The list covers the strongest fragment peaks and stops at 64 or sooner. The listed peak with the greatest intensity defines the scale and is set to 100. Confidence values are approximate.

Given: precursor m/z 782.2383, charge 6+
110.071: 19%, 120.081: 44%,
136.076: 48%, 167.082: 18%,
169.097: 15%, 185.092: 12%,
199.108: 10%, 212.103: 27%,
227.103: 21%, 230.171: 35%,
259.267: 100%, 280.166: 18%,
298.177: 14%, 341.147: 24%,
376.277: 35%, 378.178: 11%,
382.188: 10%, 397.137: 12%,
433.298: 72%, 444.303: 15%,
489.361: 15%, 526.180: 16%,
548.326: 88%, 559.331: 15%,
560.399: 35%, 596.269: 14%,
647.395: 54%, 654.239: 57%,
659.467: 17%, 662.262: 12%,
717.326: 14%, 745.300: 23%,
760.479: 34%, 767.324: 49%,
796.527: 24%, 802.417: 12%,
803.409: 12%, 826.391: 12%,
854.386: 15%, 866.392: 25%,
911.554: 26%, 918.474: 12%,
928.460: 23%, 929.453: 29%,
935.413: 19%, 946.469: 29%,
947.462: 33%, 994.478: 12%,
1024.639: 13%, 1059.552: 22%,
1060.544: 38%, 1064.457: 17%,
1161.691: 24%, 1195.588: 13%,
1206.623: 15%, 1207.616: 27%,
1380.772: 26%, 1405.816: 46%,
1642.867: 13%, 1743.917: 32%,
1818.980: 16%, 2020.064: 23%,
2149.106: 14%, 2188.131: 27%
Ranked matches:
  [+229.1629]-TINEDGSLFYPSAPENPSPSLPNPSIVPAFC[+57.0215]GETILVN[+0.9840]GK[+229.1629]	90%
Theoretical neutral mass: 4687.3773 Da; Precursor error: +1.9 ppm; Intensity explained: 39%; Protein's organism: Bacillus subtilis; Neutral mass: 4687.386 Da; Order not shown by the fragments: T1-I2, N3-D5, G6-S7, Y10-I35
Fragment assignments:
y1 +K[+229.1629] 376.277
y2 +G 433.298
y3 +N[+0.9840] 548.326
y4 +V 647.395
y5 +L 760.479
b2 +[+229.1629]-TI 444.303
b5 +NED 802.417
b7 +GS 946.469
b8 +L 1059.552
b9 +F 1206.623
b7-H2O 928.460
b7-NH3 929.453
a7 918.474
PSL-H2O internal 280.166
PSL internal 298.177
PEN internal 341.147
PSAPEN internal 596.269
PAFC[+57.0215]GE internal 662.262
imm F 120.081
imm Y 136.076
tag ion 230.171

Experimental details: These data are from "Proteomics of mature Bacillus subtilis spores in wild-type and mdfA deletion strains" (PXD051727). The sample comes from Bacillus subtilis PY79. Experimental condition: strain: PY79; material: mature spores; extract: high pH reversed-phase peptide fraction; fraction: 4. Proteins were digested with trypsin. These spectra were measured on Orbitrap Fusion.